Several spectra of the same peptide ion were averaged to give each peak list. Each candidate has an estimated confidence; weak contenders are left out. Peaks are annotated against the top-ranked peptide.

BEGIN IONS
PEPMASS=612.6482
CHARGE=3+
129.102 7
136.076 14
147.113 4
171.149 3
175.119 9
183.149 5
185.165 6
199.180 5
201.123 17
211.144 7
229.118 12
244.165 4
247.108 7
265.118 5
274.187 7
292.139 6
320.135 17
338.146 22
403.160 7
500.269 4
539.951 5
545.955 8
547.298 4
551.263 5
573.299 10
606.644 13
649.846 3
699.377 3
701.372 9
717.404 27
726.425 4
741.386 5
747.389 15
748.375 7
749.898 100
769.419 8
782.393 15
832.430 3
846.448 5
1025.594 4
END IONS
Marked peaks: y1 at 175.119 | y4 at 547.298 | y6 at 717.404 | y7 at 832.430 | y12++ at 701.372 | y13++ at 749.898 | y13+++ at 500.269 | y14+++ at 545.955 | b3 at 338.146 | y13-NH3++ at 741.386 | b3-H2O at 320.135 | b10-H2O++ at 551.263 | precursor-H2O+++ at 606.644 | int. IP-CO at 183.149 | int. IP at 211.144 | int. HPG at 292.139
Candidate: EAHPGGWLRN(deam)GIPQFR
Estimated confidence: 90%
Modified residues: deamidation on N10; Calculated monoisotopic mass: 1834.9227 Da; Bonds covered: 7 of 15; From protein: NAD-dependent dihydropyrimidine dehydrogenase subunit PreT (preT, P76440); Position in protein: 156-171; Taxon: Escherichia coli; Residues whose order the peaks leave open: E1-A2, G5-R9, G11-I12, P13-F15

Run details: Sample organism: Escherichia coli. How were the ions fragmented? By HCD.